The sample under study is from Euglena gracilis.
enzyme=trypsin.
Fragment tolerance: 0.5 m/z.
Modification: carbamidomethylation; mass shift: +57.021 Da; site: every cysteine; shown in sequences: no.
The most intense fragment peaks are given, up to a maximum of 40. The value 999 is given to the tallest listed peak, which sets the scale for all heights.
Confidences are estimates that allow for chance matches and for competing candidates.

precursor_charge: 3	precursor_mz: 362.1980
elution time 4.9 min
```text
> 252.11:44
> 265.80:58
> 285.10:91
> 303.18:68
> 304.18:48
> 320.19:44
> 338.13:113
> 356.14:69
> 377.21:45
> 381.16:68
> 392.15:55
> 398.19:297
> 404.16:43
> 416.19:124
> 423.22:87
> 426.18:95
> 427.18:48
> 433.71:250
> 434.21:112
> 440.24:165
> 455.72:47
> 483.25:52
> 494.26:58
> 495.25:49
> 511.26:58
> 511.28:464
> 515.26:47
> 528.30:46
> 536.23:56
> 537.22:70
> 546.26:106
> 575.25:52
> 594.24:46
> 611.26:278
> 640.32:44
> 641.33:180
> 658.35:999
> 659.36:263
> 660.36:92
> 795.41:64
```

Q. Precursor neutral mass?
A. With 1.00728 as the proton mass, (m/z − 1.00728) × 3 = 1083.572 Da.

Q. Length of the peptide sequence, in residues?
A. Its length is 9 residues.

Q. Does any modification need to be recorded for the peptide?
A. None to report.

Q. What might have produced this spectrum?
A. AFAHFAHKR [secure]

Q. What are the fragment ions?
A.
285.10	y2-H2O
303.18	y2
398.19	y6++
423.22	y3-NH3
433.71	y7++
440.24	y3
455.72	b8++
494.26	y4-NH3
511.28	y4
641.33	y5-NH3
658.35	y5
659.36	y5 isotope
795.41	y6

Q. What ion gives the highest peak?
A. m/z 658.35 = y5; the last 5 residues (FAHKR), charge 1+.

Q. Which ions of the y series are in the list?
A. y2, y3, y4, y5, y6 and y7.

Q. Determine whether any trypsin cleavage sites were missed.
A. Missed sites: 1, after K8.